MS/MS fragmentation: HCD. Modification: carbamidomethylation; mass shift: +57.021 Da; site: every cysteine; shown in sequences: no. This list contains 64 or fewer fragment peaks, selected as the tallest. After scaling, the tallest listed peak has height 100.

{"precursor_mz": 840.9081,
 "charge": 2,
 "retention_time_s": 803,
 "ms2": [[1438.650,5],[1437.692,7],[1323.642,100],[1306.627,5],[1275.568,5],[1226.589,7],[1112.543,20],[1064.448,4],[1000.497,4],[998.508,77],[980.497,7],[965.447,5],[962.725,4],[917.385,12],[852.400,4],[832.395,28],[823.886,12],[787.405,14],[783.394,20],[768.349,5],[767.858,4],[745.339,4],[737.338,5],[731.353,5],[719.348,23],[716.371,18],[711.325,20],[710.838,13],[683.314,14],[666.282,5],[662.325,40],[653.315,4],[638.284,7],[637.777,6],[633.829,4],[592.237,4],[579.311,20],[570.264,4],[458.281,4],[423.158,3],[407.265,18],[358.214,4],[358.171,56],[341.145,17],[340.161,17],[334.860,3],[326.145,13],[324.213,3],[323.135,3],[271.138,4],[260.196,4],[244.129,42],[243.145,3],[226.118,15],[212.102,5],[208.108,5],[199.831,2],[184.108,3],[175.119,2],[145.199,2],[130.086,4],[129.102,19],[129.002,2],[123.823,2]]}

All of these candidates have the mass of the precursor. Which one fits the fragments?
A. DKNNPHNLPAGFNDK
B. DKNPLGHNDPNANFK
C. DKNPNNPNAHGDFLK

C. b and y ions matched in the spectrum: 10 for A, 9 for B and 19 for C.

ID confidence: 0.99
Labelled peaks:
- y2, 260.196
- y3, 407.265
- y5, 579.311
- y6, 716.371
- y7, 787.405
- y9, 998.508
- y10, 1112.543
- y11, 1226.589
- y12, 1323.642
- y12^2, 662.325
- y13, 1437.692
- y13^2, 719.348
- y14^2, 783.394
- b2, 244.129
- b3, 358.171
- b6, 683.314
- b9, 965.447
- b12^2, 637.777
- b14^2, 767.858
- y1-H2O, 129.102
- y1-NH3, 130.086
- y9-H2O, 980.497
- y12-NH3, 1306.627
- y12-H2O^2, 653.315
- y13-NH3^2, 710.838
- b2-H2O, 226.118
- b3-H2O, 340.161
- b3-NH3, 341.145
- b6-NH3, 666.282
- precursor-NH3^2, 832.395
- internal NP-CO, 184.108
- internal NP, 212.102
- internal KN, 243.145
- internal NPN, 326.145
- b12^2 iso1, 638.284